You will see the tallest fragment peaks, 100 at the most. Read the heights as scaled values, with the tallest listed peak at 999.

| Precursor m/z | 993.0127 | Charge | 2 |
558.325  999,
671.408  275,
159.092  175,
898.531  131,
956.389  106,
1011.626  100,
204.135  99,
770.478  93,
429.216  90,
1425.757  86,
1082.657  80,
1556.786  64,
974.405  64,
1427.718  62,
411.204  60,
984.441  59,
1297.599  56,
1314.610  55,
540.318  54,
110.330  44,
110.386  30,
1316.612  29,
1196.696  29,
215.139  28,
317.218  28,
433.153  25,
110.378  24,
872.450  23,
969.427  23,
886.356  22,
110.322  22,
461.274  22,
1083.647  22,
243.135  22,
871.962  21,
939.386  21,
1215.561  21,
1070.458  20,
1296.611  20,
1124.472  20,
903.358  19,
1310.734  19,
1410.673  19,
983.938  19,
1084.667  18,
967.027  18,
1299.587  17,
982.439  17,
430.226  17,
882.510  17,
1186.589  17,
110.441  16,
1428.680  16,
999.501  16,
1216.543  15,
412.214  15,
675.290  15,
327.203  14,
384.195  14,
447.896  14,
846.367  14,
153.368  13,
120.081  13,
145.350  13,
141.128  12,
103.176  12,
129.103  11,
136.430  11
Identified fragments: 204.135 is y(2) +GK, 317.218 is y(3) +I, 461.274 is y(5) +GS, 558.325 is y(6) +P, 671.408 is y(7) +L, 770.478 is y(8) +V, 898.531 is y(9) +Q, 1011.626 is y(10) +L, 1082.657 is y(11) +A, 1196.696 is y(12) +N, 1310.734 is y(13) +N, 1425.757 is y(14) +D, 1556.786 is y(15) +M, 871.962 is y(16)^2 +W, 243.135 is b(2) +EL, 429.216 is b(3) +W, 675.290 is b(5) +MD, 903.358 is b(7) +NN, 974.405 is b(8) +A, 1215.561 is b(10) +LQ, 1314.610 is b(11) +V, 1427.718 is b(12) +L, 129.103 is y(1)-18, 540.318 is y(6)-18, 411.204 is b(3)-18, 886.356 is b(7)-17, 956.389 is b(8)-18, 1070.458 is b(9)-17, 1296.611 is b(11)-18, 1297.599 is b(11)-17, 1410.673 is b(12)-17, 215.139 is a(2), 433.153 is internal-WMD, 159.092 is imm. W
Shortlist: {"ELWMDNNALQVLPGSIGK": "very high"}
Mods: none | Formula: C88H141N23O27S | Calculated mass: 1984.0088 Da | Precursor mass error: +1.0 ppm | Bonds covered: 14 of 17 | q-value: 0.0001 | Stretches of unproven order: E1-L2, G14-S15, G17-K18

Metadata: The sample was prepared from Rattus norvegicus. Sample conditions: strain: Sprague-Dawley; material: primary hippocampal neurons; extract: streptavidin pull-down of biotinylated proteins. The proteins had been digested by trypsin. The fragmentation method was HCD.